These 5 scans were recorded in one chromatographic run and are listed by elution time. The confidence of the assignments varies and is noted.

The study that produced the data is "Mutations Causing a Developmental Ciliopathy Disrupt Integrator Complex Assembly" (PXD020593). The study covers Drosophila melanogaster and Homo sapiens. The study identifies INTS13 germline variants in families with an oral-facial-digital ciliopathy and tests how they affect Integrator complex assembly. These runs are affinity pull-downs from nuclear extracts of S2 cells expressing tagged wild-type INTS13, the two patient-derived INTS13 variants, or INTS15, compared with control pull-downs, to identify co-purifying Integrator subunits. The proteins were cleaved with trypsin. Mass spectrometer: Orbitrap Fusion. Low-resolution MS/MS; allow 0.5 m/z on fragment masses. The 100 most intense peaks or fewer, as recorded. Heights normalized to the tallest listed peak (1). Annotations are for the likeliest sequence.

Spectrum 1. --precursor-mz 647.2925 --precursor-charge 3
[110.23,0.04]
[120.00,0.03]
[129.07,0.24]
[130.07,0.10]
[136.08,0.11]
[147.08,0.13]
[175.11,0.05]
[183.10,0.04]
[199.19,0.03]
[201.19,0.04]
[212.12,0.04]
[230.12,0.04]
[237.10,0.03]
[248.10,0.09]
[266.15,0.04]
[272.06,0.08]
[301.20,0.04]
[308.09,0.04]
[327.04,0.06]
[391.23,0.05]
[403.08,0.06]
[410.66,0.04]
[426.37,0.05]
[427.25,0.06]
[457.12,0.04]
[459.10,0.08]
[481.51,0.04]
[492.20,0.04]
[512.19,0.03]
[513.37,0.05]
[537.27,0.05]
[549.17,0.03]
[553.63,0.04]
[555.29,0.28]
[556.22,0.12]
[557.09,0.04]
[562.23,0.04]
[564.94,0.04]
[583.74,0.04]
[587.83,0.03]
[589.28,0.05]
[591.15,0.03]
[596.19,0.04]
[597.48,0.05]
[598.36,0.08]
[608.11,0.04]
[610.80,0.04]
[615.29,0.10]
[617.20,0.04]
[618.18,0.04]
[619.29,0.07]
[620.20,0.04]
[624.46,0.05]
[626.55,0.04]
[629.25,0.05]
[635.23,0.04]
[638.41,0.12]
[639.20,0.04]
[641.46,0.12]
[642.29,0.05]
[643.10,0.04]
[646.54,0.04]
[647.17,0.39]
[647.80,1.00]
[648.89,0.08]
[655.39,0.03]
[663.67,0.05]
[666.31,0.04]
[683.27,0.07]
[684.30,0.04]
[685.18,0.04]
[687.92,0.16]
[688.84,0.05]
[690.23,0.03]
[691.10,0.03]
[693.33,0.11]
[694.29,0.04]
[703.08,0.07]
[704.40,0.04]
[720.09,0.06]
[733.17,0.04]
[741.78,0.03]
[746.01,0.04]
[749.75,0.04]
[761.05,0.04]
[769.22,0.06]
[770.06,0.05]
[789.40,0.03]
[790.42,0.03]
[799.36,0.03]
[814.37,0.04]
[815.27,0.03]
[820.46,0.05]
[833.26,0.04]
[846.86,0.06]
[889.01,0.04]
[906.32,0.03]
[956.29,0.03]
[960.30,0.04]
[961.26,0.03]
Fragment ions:
mz,ion
147.08,y1
248.10,y2
555.29,y5
820.46,y7
619.29,y10 2+
687.92,y11 2+
272.06,b3
403.08,b4
960.30,b8
629.25,b10 2+
693.33,b11 2+
741.78,b12 2+
790.42,b13 2+
846.86,b14 2+
129.07,y1-H2O
537.27,y5-H2O
685.18,b6-H2O
641.46,p-H2O 3+
136.08,immonium Y
556.22,y5 M+1
First choice: C(pyrocam)GAMYHQEC(cam)HKPPITK (0.75)

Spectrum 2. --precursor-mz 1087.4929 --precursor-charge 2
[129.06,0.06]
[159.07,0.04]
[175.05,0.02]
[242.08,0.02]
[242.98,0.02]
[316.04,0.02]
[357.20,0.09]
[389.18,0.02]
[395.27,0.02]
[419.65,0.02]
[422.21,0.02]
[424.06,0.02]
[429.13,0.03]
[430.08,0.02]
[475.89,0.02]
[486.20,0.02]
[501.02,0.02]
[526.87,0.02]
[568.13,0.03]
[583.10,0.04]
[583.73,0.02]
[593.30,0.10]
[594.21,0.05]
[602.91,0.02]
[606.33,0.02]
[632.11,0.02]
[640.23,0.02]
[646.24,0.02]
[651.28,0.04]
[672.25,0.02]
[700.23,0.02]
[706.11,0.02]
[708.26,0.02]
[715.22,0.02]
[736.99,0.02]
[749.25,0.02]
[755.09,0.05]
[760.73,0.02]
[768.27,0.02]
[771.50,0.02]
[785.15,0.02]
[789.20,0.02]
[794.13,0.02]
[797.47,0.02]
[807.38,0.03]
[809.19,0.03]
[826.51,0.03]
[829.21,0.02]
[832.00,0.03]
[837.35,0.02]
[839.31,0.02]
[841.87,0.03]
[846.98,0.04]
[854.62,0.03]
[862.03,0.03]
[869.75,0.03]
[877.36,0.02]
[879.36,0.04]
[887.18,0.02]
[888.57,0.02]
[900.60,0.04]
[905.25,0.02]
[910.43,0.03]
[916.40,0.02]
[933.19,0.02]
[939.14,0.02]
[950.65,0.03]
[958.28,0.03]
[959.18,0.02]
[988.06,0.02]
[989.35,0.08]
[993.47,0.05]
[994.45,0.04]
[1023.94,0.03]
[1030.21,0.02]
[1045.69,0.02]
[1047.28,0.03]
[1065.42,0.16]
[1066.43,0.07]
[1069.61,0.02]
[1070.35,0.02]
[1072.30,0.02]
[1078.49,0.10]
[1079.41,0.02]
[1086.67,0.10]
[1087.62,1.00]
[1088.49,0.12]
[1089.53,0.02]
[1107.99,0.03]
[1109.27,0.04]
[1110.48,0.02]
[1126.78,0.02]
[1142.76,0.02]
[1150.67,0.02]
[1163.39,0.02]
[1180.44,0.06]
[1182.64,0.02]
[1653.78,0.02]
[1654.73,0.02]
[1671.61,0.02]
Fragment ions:
mz,ion
422.21,y3
593.30,y6
708.26,y7
879.36,y10
1065.42,y12
1180.44,y13
993.47,y19 2+
994.45,b8
129.06,y1-H2O
1163.39,y13-NH3
357.20,b3-H2O
486.20,b4-H2O
1078.49,p-H2O 2+
159.07,immonium W
594.21,y6 M+1
1066.43,y12 M+1
First choice: STWETNKFN(deam)GEGGGDGGGFKK (0.98)
Error: +0.0 ppm | Intensity explained: 23% | Order taken from the database: S1-T2, W3-F8, G10-E11, F19-K21

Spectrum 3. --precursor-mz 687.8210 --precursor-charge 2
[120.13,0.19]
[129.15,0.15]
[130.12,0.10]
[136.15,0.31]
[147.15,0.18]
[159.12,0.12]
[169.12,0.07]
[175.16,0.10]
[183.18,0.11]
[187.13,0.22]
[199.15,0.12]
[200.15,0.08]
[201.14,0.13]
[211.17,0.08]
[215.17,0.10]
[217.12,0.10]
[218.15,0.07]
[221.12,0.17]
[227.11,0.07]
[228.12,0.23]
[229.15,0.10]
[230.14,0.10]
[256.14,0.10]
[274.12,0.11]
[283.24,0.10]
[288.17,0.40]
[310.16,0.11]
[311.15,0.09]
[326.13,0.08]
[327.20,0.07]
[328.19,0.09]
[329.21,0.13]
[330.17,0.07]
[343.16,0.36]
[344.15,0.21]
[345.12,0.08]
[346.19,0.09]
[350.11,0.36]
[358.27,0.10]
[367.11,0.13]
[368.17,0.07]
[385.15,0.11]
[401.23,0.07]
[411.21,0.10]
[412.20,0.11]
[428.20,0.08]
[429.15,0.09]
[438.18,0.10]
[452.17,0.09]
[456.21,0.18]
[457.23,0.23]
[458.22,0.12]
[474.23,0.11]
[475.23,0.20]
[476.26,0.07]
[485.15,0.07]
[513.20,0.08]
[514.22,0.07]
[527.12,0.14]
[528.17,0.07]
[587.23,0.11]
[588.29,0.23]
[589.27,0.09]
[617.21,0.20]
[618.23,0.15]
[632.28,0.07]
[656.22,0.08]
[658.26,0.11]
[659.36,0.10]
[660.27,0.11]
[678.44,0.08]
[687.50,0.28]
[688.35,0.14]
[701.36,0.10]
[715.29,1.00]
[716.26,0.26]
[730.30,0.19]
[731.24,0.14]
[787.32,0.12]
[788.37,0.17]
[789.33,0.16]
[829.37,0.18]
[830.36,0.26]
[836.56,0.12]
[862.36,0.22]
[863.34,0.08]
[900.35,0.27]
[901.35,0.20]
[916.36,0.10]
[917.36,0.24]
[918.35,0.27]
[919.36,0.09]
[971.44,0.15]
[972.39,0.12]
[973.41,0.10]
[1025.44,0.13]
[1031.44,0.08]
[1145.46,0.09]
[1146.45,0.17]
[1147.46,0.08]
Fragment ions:
mz,ion
147.15,y1
310.16,y2
457.23,y3
617.21,y4
730.30,y5
829.37,y6
900.35,y7
971.44,y8
187.13,b2
274.12,b3
474.23,b5
917.36,b9
169.12,b2-H2O
256.14,b3-H2O
385.15,b4-H2O
456.21,b5-H2O
527.12,b6-H2O
159.12,a2
678.44,p-H2O 2+
120.13,immonium F
136.15,immonium Y
First choice: EGSEAAVIC(cam)FYK with an M+1 precursor (0.90); or YGEYFPGTGDLR (0.05)
The evidence is split between these peptides.
Intensity explained: 24% | Order taken from the database: E1-G2

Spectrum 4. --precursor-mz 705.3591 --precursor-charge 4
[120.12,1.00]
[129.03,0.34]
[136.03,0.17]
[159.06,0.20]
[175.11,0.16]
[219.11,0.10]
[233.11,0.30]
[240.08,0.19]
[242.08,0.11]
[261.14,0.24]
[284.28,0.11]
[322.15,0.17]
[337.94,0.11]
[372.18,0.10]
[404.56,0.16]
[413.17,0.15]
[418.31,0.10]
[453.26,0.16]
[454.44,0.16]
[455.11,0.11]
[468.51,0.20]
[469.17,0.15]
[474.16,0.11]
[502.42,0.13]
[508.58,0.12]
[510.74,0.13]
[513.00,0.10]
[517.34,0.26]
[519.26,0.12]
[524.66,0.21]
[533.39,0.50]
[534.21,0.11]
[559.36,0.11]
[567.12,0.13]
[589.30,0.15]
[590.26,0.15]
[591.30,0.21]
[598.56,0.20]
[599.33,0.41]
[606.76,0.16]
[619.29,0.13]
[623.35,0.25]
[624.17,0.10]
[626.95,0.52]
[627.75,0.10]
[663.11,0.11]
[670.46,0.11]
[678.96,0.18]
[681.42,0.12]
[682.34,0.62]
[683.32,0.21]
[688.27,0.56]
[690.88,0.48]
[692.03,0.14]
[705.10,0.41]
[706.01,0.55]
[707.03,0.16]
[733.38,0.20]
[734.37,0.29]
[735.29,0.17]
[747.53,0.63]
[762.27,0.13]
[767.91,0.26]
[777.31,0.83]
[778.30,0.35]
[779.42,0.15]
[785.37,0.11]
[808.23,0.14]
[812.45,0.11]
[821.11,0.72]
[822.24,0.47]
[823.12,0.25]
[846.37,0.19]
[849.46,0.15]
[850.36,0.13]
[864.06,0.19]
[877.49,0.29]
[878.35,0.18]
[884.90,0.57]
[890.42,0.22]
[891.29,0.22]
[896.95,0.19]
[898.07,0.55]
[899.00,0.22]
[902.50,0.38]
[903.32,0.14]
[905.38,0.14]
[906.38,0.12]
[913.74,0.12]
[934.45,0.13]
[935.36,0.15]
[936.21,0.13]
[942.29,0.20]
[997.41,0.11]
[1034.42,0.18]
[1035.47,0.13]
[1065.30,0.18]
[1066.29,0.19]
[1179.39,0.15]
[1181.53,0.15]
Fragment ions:
mz,ion
175.11,y1
777.31,y6
905.38,y7
1034.42,y8
1181.53,y9
626.95,y10 2+
690.88,y11 2+
747.53,y12 2+
821.11,y13 2+
877.49,y14 2+
942.29,y15 2+
902.50,y22 3+
808.23,b7
533.39,b9 2+
120.12,immonium F
136.03,immonium Y
778.30,y6 M+1
1035.47,y8 M+1
First choice: LN(deam)GHQQEQELFLQAFEKPTQIYR (0.90)
Error: -0.5 ppm | Intensity explained: 30% | Order taken from the database: N2-E7, P18-Y22

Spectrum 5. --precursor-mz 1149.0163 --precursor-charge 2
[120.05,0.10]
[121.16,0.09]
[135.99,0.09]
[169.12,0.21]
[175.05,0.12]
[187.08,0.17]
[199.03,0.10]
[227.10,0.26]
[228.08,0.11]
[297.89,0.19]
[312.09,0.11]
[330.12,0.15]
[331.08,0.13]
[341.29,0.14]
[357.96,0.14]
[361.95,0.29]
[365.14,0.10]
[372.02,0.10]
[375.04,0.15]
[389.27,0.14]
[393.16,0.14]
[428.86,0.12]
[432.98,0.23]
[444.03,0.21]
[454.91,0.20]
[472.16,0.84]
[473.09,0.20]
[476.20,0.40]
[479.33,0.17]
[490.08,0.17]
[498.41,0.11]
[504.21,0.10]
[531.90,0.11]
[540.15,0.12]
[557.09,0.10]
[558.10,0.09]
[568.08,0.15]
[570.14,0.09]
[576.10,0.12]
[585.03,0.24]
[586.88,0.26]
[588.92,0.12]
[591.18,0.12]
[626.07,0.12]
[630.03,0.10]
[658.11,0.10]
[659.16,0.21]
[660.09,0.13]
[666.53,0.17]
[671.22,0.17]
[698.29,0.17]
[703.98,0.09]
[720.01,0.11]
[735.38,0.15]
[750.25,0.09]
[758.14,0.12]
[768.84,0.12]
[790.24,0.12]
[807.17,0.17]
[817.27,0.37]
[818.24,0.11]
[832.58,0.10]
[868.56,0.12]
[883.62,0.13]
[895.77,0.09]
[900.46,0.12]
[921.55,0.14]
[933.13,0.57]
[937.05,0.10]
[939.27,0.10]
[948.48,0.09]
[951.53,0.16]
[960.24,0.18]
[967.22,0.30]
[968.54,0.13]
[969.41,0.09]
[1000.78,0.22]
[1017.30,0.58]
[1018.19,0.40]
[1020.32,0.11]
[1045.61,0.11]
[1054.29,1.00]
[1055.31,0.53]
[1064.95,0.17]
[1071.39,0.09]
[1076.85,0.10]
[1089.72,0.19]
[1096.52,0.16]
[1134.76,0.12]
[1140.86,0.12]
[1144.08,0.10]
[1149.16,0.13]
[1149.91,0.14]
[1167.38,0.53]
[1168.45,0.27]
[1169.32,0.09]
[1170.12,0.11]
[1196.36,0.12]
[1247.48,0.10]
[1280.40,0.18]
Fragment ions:
mz,ion
175.05,y1
476.20,y4
591.18,y5
807.17,y7
967.22,y8
1054.29,y9
1167.38,y10
1280.40,y11
933.13,y16 2+
968.54,y17 2+
361.95,b3
432.98,b4
659.16,b6
1017.30,b9
790.24,b7 or y7-NH3
120.05,immonium F
1018.19,b9 M+1
1055.31,y9 M+1
1168.45,y10 M+1
First choice: C(pyrocam)AFAPEMNLLLSC(cam)SEDSTIR (0.70)